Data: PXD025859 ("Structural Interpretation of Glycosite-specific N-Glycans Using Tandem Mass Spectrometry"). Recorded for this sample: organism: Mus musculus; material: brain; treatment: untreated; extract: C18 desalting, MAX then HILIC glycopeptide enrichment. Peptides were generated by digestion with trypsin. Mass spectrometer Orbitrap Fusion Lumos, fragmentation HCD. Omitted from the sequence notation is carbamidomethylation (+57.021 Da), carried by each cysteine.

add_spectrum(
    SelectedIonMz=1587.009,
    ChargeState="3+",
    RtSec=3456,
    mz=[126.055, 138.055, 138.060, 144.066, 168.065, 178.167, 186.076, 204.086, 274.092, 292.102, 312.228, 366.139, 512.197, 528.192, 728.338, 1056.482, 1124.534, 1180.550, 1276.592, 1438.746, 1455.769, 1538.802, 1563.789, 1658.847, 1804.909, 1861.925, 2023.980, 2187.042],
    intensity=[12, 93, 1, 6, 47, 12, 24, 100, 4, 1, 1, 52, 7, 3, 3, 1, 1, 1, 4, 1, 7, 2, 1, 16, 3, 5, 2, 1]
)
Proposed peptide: unassigned